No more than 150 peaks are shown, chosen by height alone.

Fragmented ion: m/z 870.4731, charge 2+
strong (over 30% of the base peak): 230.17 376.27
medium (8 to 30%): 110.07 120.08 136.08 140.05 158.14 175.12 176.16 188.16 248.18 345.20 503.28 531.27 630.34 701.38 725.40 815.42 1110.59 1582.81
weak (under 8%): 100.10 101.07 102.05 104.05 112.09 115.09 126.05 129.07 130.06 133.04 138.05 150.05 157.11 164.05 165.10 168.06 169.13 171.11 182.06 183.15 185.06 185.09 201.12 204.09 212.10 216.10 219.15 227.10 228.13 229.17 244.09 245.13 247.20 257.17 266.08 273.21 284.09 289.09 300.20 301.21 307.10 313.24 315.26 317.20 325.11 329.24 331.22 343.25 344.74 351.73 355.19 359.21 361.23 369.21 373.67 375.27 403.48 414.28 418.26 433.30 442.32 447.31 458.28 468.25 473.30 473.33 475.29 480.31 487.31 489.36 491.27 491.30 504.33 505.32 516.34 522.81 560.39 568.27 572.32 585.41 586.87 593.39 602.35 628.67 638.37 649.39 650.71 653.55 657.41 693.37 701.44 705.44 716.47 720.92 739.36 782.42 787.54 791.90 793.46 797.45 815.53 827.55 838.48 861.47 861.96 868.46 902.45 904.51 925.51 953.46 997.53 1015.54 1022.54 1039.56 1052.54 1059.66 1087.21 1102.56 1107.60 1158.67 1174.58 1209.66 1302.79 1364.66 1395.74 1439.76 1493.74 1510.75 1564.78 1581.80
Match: (+229.16)-DWVANSLSFDK(+229.16) (0.99)
Theoretical neutral mass: 1738.9296 Da; Error: +1.2 ppm; Explained intensity: 46%; Bond coverage: 10 of 10; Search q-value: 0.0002; Neutral mass: 1738.932 Da; Order not fixed by the main ion series: none
Fragment assignments: 376.27 (y1), 491.30 (y2), 638.37 (y3), 725.40 (y4), 838.48 (y5), 925.51 (y6), 1039.56 (y7), 1110.59 (y8), 1209.66 (y9), 1395.74 (y10), 345.20 (b1), 531.27 (b2), 630.34 (b3), 701.38 (b4), 815.42 (b5), 902.45 (b6), 1015.54 (b7), 1102.56 (b8), 1364.66 (b10), 1022.54 (y7-NH3), 997.53 (b7-H2O), 317.20 (a1), 503.28 (a2), 602.35 (a3), 861.47 (parent-H2O(2+)), 861.96 (parent-NH3(2+)), 120.08 (immonium F), 230.17 (tag ion)

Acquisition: Taxon: Nematostella vectensis. The sample: material: decellularized mesoglea (extracellular matrix). The proteins were cleaved with trypsin. Data acquired on Q Exactive.